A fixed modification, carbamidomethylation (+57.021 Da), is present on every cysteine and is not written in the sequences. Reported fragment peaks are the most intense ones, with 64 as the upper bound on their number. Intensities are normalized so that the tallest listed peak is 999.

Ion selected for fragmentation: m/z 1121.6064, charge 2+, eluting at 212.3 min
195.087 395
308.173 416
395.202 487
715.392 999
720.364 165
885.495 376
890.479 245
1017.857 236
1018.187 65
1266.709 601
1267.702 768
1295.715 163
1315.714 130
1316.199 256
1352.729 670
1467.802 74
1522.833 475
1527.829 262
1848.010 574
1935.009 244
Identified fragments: 195.087 (b2), 308.173 (b3), 395.202 (b4), 715.392 (y6), 720.364 (b7), 885.495 (y8), 890.479 (b9), 1295.715 (y12), 1352.729 (y13), 1522.833 (y15), 1527.829 (b16), 1848.010 (y18), 1935.009 (y19)
Possible sequences:
#1 GHLSPLDGLGPEAIGIPQLMAR (prob. 0.90)
Calculated monoisotopic mass: 2241.1940 Da
Matched intensity: 72%
Protein: Recombination protein RecR (recR, Q88F32)
Precursor neutral mass: 2241.198 Da
Order not shown by the fragments: G1-H2, P5-D7, G8-L9, P11-I14, G15-I16, P17-R22

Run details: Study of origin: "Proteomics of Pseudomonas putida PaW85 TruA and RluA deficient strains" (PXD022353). Material from Pseudomonas putida KT2440 was analysed. Sample details: strain: PaW85 (KT2440 isogenic); material: whole cells; genotype: wild type; medium: M9 glucose + casamino acids; time: mid-log phase. The protein sample was treated with trypsin for digestion. Mass spectrometer: LTQ Orbitrap XL.